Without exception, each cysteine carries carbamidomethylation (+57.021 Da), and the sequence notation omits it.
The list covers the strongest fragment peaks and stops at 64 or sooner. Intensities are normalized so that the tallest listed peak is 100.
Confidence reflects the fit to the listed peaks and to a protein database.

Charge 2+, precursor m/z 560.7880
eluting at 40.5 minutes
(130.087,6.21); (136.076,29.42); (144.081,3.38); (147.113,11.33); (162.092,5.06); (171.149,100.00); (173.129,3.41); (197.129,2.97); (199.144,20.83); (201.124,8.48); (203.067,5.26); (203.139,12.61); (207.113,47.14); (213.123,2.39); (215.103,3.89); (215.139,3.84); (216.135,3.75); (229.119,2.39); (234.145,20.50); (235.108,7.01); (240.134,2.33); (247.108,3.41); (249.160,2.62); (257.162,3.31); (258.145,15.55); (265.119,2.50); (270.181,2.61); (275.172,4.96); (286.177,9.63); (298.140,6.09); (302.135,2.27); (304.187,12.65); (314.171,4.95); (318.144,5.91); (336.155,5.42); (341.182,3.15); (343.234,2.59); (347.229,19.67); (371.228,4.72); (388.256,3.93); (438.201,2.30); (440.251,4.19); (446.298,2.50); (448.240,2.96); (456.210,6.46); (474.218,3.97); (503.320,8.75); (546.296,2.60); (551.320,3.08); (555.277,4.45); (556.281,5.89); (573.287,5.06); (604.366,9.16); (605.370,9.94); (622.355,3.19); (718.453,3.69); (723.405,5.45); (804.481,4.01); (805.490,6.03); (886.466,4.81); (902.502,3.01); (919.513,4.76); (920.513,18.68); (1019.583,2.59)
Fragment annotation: 147.113 y1 +K, 275.172 y2 +Q, 388.256 y3 +L, 551.320 y4 +Y, 622.355 y5 +A, 723.405 y6 +T, 886.466 y7 +Y, 235.108 b2 +SF, 130.087 y1-17, 257.162 y2-18, 258.145 y2-17, 371.228 y3-17, 207.113 a2, 318.144 internal YTA-18, 336.155 internal YTA, 136.076 immonium Y
Possible sequences:
- SFYTAYLQK [99%]
Theoretical neutral mass: 1119.5601 Da
Error: +1.2 ppm
Intensity explained: 30%
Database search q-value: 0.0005
Protein match: Sulfhydryl oxidase (QSOX1, A0A9L0S1K0)
Location: 265-273
Protein's organism: Equus caballus
Observed mass: 1119.561 Da
Likely co-fragmented peptide: VVDSLTGVLSK (2+), giving 199.144 b2, 234.145 y2, 314.171 b3, 347.229 y3, 446.298 y4, 503.320 y5, 604.366 y6, 804.481 y8, 919.513 y9

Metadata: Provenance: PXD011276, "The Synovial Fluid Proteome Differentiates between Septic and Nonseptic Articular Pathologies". Source organism: Equus caballus. Experimental condition: material: synovial fluid; health: healthy; collection: post mortem, abattoir; extract: ProteoMiner low-abundance protein enrichment, on-bead tryptic digest. The digest was prepared with trypsin. Measurements were performed with Q Exactive as the instrument.